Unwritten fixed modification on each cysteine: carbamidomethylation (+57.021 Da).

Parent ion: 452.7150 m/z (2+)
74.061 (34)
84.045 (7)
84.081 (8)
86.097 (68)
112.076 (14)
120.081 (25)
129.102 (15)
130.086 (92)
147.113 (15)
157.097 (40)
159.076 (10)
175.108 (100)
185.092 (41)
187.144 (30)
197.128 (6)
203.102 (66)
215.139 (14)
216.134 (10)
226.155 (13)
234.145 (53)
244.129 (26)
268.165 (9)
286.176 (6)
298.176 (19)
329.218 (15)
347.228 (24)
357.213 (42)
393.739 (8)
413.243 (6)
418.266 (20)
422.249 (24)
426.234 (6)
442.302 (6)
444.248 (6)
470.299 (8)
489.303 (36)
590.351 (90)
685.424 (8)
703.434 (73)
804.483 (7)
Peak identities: 147.113 [y1] | 234.145 [y2] | 129.102 [y1-H2O] | 130.086 [y1-NH3] | 216.134 [y2-H2O] | 74.061 [imm. T] | 84.081 [imm. K-NH3] | 120.081 [imm. F]
Likeliest peptide: FGMYATSK
Match probability: 0.90
Modified residues: none
Chemical formula: C41H61N9O12S
Error: -0.7 ppm
Cleavages seen: 2 of 7
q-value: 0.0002
Protein: Putative TonB dependent receptor (PBR_1641, D8DVN3)
Position in protein: 358-365
Organism: Segatella baroniae
Residues the ladder does not order: F1-T6
Looks chimeric with: TTLTAAISK/2 at m/z 453.27, with 203.102 [b2] | 347.228 [y3] | 418.266 [y4] | 489.303 [y5] | 590.351 [y6] | 703.434 [y7] | 804.483 [y8]

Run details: This one is from Segatella baroniae B14. Protein digestion was performed with trypsin. MS2 spectra: HCD, acquired on Q Exactive HF.